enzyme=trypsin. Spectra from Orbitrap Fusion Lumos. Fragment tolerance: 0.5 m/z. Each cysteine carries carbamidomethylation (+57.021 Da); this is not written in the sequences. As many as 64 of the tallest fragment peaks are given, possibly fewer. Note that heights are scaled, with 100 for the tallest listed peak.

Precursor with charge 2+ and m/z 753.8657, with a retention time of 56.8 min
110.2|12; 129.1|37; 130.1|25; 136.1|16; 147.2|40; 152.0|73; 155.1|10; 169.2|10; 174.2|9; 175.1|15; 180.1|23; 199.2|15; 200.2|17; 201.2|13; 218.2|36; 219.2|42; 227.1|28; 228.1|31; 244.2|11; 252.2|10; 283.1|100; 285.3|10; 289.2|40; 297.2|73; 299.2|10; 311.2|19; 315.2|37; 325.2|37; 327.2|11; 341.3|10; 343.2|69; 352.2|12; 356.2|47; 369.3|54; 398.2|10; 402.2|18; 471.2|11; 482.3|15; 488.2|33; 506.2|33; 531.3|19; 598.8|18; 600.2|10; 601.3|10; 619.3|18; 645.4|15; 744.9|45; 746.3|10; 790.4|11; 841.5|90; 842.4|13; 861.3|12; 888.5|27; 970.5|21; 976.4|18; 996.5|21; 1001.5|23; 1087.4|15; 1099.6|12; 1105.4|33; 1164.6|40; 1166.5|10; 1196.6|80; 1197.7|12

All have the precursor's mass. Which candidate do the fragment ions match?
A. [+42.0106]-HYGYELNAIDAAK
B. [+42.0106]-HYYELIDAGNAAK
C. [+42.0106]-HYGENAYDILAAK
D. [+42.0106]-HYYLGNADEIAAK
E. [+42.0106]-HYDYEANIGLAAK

D; [+42.0106]-HYYLGNADEIAAK.

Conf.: probable, 85%
Fragment assignments: a1 152.0, b2 343.2, p-H2O^2 744.9, y1 147.2, y11 1164.6, y3 289.2, y1-H2O 129.1, b2-H2O 325.2, a2 315.2, y2 218.2, b3-H2O 488.2, b9 1105.4, b3 506.2, y9 888.5, b1 180.1, y10 1001.5, y5 531.3, b4 619.3, b8 976.4, y4 402.2, y2-H2O 200.2, imm(Y) 136.1, b9-H2O 1087.4, b11^2 645.4, b7 861.3, imm(H) 110.2, b6 790.4